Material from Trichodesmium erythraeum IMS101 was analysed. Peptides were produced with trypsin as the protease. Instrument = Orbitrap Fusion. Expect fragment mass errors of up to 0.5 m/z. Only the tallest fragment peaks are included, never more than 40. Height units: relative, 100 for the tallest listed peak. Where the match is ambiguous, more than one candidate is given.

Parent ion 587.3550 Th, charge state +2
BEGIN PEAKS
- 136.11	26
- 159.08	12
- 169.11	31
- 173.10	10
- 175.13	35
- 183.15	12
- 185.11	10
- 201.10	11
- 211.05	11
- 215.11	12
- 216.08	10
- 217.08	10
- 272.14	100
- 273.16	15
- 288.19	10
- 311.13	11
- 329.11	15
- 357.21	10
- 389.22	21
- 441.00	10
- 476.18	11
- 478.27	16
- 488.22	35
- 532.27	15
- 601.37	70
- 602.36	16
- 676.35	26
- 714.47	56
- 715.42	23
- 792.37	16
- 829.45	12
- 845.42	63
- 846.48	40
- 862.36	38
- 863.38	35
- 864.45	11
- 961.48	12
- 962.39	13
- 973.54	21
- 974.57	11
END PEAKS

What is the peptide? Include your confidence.
LSQMLLVTLR
ID confidence: very strong

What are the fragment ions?
601.37 y5 | 845.42 y7 | 714.47 y6 | 846.48 y7 M+1 | 488.22 y4 | 175.13 y1 | 715.42 y6 M+1 | 389.22 y3 | 973.54 y8 | 602.36 y5 M+1 | 478.27 y8-H2O(2+) | 329.11 b3 | 183.15 b2-H2O | 311.13 b3-H2O | 201.10 b2 | 974.57 y8 M+1 | 288.19 y2 | 173.10 a2